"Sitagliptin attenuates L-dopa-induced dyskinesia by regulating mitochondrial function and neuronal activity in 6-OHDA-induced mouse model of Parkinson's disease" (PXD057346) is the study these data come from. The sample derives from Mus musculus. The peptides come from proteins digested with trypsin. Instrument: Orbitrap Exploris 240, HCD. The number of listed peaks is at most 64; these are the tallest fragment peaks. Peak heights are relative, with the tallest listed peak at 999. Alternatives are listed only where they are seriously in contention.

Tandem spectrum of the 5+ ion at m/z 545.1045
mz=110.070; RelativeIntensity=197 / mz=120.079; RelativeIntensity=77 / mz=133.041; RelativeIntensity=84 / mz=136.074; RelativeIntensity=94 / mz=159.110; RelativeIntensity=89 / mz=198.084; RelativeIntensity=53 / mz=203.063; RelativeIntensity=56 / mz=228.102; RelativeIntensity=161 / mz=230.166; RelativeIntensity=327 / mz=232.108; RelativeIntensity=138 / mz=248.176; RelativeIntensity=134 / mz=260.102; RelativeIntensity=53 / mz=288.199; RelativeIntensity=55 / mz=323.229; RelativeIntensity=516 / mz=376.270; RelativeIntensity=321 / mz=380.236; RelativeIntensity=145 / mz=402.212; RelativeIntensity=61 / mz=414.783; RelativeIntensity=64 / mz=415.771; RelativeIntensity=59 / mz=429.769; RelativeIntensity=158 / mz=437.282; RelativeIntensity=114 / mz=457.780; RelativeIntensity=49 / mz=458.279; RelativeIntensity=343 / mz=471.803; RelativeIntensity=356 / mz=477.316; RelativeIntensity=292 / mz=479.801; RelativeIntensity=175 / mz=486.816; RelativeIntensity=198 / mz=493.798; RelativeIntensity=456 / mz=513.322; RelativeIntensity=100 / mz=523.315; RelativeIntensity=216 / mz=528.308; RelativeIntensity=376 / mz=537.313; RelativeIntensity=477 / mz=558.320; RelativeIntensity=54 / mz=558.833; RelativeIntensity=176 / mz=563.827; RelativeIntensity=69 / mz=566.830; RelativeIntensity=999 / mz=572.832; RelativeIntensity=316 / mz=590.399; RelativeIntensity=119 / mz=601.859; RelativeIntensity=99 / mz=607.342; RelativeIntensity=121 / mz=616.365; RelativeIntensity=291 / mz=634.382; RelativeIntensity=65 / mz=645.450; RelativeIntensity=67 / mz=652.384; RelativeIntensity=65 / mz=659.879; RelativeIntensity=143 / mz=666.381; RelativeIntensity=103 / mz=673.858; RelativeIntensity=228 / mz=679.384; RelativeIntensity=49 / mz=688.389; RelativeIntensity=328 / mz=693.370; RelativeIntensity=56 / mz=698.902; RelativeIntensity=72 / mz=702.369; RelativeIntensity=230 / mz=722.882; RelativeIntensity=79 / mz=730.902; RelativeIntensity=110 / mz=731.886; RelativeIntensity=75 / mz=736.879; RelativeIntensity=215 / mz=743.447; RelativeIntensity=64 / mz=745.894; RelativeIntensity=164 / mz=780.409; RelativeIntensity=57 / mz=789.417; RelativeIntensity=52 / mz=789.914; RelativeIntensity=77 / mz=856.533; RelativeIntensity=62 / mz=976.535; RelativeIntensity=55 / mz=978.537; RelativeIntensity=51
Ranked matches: {"[TMT6plex]-GDK[TMT6plex]VGASASDGSVC[Carbamidomethyl]VLDLRK[TMT6plex]": "near certain"}
Formula: C107[13C]12H204N29[15N]3O37S
Mass error: -8.7 ppm
Explained intensity: 68%
Cleavages seen: 15 of 19
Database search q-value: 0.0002
Peak labels: y1 (376.270), y3 (645.450), y3++ (323.229), y5++ (437.282), y6++ (486.816), y7++ (566.830), y8++ (616.365), y9++ (659.879), y10++ (688.389), y12++ (789.417), b2 (402.212), b3++ (380.236), b4++ (429.769), b5++ (458.279), b6++ (493.798), b7++ (537.313), b8++ (572.832), b10++ (673.858), b11++ (702.369), y4-NH3 (743.447), y5-NH3 (856.533), y7-NH3++ (558.320), y10-H2O++ (679.384), y12-H2O++ (780.409), b7-H2O++ (528.308), b8-H2O++ (563.827), b9-H2O++ (607.342), b11-H2O++ (693.370), b12-H2O++ (736.879), int(SD) (203.063), int(VC[Carbamidomethyl]-CO) (232.108), int(VC[Carbamidomethyl]) (260.102), imm C(cam) (133.041), whole tag (230.166), y12++ iso1 (789.914)